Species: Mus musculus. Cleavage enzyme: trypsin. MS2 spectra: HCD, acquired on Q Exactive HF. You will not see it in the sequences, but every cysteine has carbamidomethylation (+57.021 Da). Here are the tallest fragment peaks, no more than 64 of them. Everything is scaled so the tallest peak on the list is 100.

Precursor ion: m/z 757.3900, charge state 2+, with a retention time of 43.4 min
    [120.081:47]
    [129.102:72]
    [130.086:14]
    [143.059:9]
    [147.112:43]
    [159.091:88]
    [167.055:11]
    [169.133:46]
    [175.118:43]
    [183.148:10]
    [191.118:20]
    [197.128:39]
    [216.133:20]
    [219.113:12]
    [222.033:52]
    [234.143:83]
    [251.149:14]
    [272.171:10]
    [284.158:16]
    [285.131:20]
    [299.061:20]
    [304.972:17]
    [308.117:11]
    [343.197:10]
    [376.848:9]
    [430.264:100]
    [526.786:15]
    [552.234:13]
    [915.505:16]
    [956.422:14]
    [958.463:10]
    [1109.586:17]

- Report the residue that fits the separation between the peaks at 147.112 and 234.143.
  A gap of 87.031 fits serine (S), residue mass 87.032.

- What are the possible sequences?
  - FAWGHDELKPVSK (0.99)

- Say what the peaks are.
  430.264 [y4]; 159.091 [Imm-W]; 234.143 [y2]; 129.102 [y1-H2O]; 120.081 [Imm-F]; 169.133 [int(PV-CO)]; 147.112 [y1]; 197.128 [int(PV)]; 191.118 [a2]; 216.133 [y2-H2O]; 1109.586 [y10]; 915.505 [y8]; 284.158 [int(PVS)]; 526.786 [y9^2]; 956.422 [b8]; 130.086 [y1-NH3]; 219.113 [b2]

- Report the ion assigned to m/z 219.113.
  It is b2 at m/z 219.113: the first 2 residues (FA), charge 1+.

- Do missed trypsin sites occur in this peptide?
  No missed cleavages.